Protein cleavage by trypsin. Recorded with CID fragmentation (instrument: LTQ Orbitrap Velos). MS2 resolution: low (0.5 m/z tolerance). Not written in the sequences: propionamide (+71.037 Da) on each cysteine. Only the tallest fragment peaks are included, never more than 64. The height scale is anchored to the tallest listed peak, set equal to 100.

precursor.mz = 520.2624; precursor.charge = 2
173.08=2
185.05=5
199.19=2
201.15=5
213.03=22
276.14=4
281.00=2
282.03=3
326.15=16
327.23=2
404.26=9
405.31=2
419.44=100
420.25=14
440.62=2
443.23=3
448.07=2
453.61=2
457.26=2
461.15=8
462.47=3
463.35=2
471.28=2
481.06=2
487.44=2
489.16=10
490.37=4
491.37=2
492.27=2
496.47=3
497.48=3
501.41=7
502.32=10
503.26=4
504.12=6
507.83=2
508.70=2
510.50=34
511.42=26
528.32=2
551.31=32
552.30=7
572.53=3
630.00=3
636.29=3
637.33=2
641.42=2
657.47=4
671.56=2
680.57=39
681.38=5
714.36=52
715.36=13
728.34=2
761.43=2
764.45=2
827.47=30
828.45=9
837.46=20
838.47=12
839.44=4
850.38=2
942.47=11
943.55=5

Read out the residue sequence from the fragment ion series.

With a charge of 2+, the precursor at m/z 520.2624 amounts to 1038.510 Da as a neutral molecule.

y ladder (C-terminus first), start = water + proton (19.018):
y2 276.14: +257.12 = a gap consistent with A + W, or E + K/Q, or R + T
y3 404.26: +128.12 = K/Q
y4 551.31: +147.05 = F
y5 714.36: +163.05 = Y
y6 827.47: +113.11 = L/I
y7 942.47: +115.00 = D
Difference between MH+ and the last y ion: 97.05 = P

b series, N-terminal end first, starting from the mass of a proton (1.007):
b2 213.03: +212.02 = a gap consistent with D + P, or L/I + V
b3 326.15: +113.12 = L/I
b4 489.16: +163.01 = Y
b5 636.29: +147.13 = F
b6 764.45: +128.16 = K/Q
(MH+ - H2O) less the final b ion: 257.06 = a gap consistent with A + W, or E + K/Q, or R + T

So far the sequence reads PDLYF(K/Q)(257.12 Da), with masses in place of the unread parts. L stands for leucine or isoleucine, which have the same mass.

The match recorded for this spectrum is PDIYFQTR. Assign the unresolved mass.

257.12: TR, 257.149 by calculation
The whole peptide comes to 1038.513 Da, against 1038.510 measured.

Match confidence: 0.99
Labelled peaks: 276.14 [y2], 404.26 [y3], 551.31 [y4], 714.36 [y5], 827.47 [y6], 942.47 [y7], 213.03 [b2], 326.15 [b3], 489.16 [b4], 636.29 [b5], 764.45 [b6], 471.28 [b4-H2O], 185.05 [a2], 461.15 [a4], 837.46 [a7], 405.31 [y3 M+1], 552.30 [y4 M+1], 637.33 [b5 M+1], 715.36 [y5 M+1], 828.45 [y6 M+1], 943.55 [y7 M+1]